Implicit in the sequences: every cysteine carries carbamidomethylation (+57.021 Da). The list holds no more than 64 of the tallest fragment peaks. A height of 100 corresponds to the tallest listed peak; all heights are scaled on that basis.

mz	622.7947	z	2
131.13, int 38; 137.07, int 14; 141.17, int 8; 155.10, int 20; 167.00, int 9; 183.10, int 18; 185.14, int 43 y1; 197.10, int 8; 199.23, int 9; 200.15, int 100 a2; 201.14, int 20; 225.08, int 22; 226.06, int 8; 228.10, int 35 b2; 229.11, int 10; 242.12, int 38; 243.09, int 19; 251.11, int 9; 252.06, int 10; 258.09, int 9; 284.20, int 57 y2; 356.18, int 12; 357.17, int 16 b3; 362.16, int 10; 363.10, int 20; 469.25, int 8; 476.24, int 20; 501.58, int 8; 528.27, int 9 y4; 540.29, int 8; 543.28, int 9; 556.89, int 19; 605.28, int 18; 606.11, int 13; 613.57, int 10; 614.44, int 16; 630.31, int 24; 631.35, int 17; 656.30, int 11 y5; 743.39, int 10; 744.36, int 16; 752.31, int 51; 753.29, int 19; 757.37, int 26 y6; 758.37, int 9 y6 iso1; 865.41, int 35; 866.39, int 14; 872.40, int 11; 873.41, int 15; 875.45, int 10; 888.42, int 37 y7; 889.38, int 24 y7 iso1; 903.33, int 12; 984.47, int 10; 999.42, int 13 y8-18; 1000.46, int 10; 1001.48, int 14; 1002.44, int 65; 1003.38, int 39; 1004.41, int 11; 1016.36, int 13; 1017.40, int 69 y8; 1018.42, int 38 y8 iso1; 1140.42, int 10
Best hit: NIEMTQEDVR(+10) (confidence 0.99)
Elemental formula: C43[13C]6H83N11[15N]4O20S; Precursor error: +0.5 ppm; Share of listed intensity explained: 37%; Protein's organism: Homo sapiens; Measured neutral mass: 1243.575 Da

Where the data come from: Sample source (organism): Homo sapiens. Instrument: Orbitrap Fusion. MS2 resolution: low (0.5 m/z tolerance).